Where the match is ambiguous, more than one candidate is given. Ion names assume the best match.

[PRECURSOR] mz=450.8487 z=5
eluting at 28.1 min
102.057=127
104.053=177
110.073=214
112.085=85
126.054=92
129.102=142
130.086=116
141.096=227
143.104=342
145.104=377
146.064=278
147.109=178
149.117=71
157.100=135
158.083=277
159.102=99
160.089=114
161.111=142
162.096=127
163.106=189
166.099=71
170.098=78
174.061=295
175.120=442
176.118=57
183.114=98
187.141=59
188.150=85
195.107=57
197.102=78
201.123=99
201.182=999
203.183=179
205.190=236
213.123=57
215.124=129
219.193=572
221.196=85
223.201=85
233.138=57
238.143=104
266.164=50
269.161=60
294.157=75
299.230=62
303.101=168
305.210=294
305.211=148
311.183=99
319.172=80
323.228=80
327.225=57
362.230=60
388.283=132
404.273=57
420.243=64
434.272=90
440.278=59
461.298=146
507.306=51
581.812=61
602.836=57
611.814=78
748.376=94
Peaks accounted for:
y1 +R 175.120
y3+++ +GR 130.086
y4++ +S 238.143
y11++ 611.814
b1 +[+42.0106]-M 174.061
b2 +E 303.101
a1 146.064
Imm-E 102.057
Imm-M 104.053
Best match: [+42.0106]-MEVK[+304.2054]PPPGRPQPDSGRR
P(correct): 0.90
Chemical formula: C89[13C]7H160N31[15N]O28S; Theoretical neutral mass: 2249.2006 Da; Precursor mass error: +2.9 ppm; Cleavages seen: 6 of 16; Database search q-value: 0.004; From protein: Heterogeneous nuclear ribonucleoprotein A3 (HNRNPA3, P51991); Position in protein: 1-17; Taxon: Homo sapiens; Residues whose order the peaks leave open: V3-P6, P7-D13, G15-R16

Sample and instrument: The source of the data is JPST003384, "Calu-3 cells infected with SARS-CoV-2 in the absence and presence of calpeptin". Material from Homo sapiens was analysed. The proteins were cleaved with trypsin. These spectra were measured on TripleTOF 5600.